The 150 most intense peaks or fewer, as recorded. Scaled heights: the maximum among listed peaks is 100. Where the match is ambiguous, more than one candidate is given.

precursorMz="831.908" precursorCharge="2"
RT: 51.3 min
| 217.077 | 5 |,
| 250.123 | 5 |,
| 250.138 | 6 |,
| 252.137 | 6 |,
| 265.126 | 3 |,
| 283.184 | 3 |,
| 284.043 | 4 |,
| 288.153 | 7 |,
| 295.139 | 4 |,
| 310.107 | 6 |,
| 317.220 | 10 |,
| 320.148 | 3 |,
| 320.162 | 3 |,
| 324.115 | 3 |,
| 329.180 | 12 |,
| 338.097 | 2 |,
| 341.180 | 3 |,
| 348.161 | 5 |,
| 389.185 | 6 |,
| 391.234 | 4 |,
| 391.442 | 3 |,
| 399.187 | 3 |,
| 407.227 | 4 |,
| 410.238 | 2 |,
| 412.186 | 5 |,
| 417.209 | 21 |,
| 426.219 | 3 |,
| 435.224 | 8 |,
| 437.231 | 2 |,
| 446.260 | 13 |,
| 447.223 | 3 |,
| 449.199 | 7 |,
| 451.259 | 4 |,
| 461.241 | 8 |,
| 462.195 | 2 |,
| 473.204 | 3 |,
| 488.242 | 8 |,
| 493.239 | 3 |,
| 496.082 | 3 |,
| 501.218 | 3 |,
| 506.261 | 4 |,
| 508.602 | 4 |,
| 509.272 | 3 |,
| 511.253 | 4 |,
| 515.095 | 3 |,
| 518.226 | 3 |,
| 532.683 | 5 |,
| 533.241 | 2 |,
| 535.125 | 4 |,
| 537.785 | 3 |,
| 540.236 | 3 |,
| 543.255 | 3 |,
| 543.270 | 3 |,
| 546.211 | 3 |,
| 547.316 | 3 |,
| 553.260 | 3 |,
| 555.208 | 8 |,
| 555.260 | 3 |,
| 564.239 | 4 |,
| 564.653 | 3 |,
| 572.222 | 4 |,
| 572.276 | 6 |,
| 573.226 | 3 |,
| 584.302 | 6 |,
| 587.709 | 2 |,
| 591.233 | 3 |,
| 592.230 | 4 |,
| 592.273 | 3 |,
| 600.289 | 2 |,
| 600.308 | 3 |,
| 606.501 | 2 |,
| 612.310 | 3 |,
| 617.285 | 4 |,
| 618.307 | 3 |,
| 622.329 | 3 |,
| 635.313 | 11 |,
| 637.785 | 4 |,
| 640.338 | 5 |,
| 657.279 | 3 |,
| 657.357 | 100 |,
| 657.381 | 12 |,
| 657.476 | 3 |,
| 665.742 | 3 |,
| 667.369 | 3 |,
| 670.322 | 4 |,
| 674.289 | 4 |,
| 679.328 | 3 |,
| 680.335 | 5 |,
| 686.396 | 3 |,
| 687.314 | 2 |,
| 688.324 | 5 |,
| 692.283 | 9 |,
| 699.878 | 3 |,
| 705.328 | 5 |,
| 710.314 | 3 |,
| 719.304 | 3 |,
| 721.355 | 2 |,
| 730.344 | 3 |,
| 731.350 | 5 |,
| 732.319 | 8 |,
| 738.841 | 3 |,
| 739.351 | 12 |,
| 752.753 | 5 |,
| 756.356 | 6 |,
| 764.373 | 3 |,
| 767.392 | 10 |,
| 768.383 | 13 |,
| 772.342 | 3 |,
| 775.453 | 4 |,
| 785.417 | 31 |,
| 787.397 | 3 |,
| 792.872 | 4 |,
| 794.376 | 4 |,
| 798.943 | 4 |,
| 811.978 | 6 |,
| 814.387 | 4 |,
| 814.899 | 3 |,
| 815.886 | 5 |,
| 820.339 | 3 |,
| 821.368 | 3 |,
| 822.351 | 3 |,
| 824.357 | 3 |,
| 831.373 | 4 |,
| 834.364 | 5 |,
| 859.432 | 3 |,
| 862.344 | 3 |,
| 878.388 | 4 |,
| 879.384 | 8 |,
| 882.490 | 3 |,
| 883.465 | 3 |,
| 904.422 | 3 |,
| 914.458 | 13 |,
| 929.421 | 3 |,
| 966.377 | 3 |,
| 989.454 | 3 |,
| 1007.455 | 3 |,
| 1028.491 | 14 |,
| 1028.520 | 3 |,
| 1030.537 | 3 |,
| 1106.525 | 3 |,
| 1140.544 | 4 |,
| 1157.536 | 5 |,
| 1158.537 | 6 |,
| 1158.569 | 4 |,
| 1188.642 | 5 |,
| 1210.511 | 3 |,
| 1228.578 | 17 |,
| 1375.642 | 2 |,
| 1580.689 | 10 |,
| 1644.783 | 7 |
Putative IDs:
1. SVTFAENEQPNEAVK: 99%
Modified residues: none; Theoretical neutral mass: 1661.7897 Da; Share of listed intensity explained: 42%; Backbone bonds with an ion: 10 of 14; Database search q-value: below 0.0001; Protein: Uncharacterized transporter C18H10.16 (SPBC18H10.16, O60146); Position in protein: 62-76; Measured neutral mass: 1661.801 Da
Marked peaks: b3 (288.153), y3 (317.220), TFA internal (320.162), a4 (407.227), b4-H2O (417.209), b4 (435.224), y4 (446.260), FAEN internal (462.195), b5-H2O (488.242), b5 (506.261), PNEAV internal (511.253), y5-NH3 (543.270), b6-H2O (617.285), b6 (635.313), y6-NH3 (640.338), y6 (657.357), y12-H2O^2 (679.328), y12^2 (688.324), y13-NH3^2 (730.344), b7-NH3 (732.319), y13^2 (738.841), y7-H2O (767.392), y7-NH3 (768.383), y7 (785.417), b8 (878.388), y8 (914.458), y9 (1028.491), y10 (1157.536), y10 13C (1158.537), y11 (1228.578), y12 (1375.642)

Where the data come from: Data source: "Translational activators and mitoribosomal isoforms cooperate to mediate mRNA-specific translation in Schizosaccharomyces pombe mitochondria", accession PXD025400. organism=Schizosaccharomyces pombe 927. Sample conditions: material: mitochondria; extract: anti-cMyc immunoprecipitate. Proteins were digested with trypsin. Instrument of acquisition: timsTOF Pro.